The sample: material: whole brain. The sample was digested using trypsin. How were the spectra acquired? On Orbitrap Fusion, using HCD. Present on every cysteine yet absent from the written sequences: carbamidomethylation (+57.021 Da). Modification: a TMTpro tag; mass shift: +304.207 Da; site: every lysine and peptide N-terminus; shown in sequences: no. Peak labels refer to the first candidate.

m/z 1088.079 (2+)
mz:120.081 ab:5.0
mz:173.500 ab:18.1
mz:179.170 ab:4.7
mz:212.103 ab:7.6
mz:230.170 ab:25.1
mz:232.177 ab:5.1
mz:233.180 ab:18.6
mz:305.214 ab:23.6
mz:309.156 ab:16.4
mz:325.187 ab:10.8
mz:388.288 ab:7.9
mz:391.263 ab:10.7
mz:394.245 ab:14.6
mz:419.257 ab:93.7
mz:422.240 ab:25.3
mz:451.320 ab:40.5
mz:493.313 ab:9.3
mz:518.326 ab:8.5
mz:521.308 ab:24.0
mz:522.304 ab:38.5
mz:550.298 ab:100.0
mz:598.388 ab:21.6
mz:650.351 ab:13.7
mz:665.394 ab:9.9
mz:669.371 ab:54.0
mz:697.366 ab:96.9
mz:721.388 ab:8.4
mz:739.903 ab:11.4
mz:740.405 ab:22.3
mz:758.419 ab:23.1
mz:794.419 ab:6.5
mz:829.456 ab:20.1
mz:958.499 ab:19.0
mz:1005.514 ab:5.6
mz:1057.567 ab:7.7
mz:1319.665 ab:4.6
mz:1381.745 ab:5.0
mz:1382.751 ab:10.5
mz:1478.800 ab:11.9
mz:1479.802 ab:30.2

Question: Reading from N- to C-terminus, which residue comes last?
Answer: K, lysine.

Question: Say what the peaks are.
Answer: 550.298 -> b2 | 697.366 -> b3 | 419.257 -> b1 | 669.371 -> a3 | 451.320 -> y1 | 522.304 -> a2 | 422.240 -> internal PPNL | 521.308 -> internal PPNLV | 305.214 -> cleaved tag | 758.419 -> y3 | 740.405 -> y3-H2O | 598.388 -> y2 | 829.456 -> y4 | 958.499 -> y5 | 309.156 -> internal PPN | 650.351 -> internal PPNLVE | 1478.800 -> y10 | 739.903 -> y10 2+ | 325.187 -> internal PNL | 391.263 -> a1 | 1057.567 -> y6 | 212.103 -> internal PN | 794.419 -> b4 | 1005.514 -> b6 | 1381.745 -> y9 | 120.081 -> imm F

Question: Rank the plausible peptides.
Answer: NMFPPNLVEACFK (very high)

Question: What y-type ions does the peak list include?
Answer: y1, y2, y3, y4, y5, y6, y9 and y10.

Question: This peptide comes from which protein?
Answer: Excitatory amino acid transporter 4 (Slc1a6, O35921), residues 181 to 193; the same sequence is also encoded elsewhere (other genes: 1).